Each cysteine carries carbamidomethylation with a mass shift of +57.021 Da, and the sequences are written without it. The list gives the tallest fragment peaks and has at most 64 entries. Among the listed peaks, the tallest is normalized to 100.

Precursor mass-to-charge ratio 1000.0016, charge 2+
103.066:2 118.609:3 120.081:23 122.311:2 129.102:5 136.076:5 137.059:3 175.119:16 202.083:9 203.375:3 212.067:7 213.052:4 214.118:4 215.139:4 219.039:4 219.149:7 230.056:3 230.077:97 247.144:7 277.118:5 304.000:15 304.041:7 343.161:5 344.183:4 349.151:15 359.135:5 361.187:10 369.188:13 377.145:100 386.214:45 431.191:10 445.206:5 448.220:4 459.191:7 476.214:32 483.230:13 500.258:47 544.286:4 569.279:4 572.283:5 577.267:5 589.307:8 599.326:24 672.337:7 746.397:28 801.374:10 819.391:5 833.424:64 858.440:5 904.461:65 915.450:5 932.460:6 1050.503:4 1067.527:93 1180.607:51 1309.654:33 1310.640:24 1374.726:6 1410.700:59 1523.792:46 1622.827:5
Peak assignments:
175.119 y1
386.214 y3
500.258 y4
599.326 y5
746.397 y6
833.424 y7
904.461 y8
1067.527 y9
1180.607 y10
1309.654 y11
1410.700 y12
1523.792 y13
230.077 b2
377.145 b3
476.214 b4
819.391 b7
932.460 b8
369.188 y3-NH3
483.230 y4-NH3
1050.503 y9-NH3
212.067 b2-H2O
213.052 b2-NH3
359.135 b3-H2O
459.191 b4-NH3
672.337 b6-H2O
801.374 b7-H2O
915.450 b8-NH3
202.083 a2
349.151 a3
448.220 a4
214.118 VN internal
215.139 LT internal
219.149 FV-CO internal
247.144 FV internal
344.183 LTE internal
361.187 NFV internal
120.081 imm F
136.076 imm Y
Ranking:
* DNFVLTELYASFVNPNR (confident)
Mods: none; Molecular formula: C91H135N23O28; Error: +2.0 ppm; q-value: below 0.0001; Order not shown by the fragments: D1-N2, P15-N16

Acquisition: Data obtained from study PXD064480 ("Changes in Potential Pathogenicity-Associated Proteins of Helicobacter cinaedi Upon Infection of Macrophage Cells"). The specimen is from Helicobacter cinaedi CCUG 18818 = ATCC BAA-847. Recorded for this sample: strain: ATCC BAA-847. The digest was prepared with trypsin. Instrument | Q Exactive HF.